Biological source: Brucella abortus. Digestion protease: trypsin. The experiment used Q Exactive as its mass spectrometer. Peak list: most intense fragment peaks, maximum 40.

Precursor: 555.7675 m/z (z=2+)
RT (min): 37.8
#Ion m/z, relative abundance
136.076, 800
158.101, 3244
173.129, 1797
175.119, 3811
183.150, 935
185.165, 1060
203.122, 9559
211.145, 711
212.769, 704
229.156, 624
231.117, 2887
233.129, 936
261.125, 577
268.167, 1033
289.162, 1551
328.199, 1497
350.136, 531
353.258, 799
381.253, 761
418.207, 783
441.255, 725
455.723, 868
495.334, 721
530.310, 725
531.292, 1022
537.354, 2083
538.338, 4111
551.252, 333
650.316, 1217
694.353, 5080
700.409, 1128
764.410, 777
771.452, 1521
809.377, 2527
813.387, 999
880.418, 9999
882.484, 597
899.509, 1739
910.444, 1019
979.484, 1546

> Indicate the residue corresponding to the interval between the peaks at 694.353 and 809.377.
The match is aspartate (D): gap 115.024, residue mass 115.027.

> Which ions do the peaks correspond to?
136.076 (Y immonium) | 175.119 (y1) | 203.122 (a2) | 231.117 (b2) | 289.162 (y2) | 350.136 (int. ADY) | 418.207 (y3) | 531.292 (y4) | 694.353 (y5) | 809.377 (y6) | 880.418 (y7) | 979.484 (y8)

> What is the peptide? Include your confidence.
MVADYIENR [99%]

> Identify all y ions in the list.
y1, y2, y3, y4, y5, y6, y7 and y8.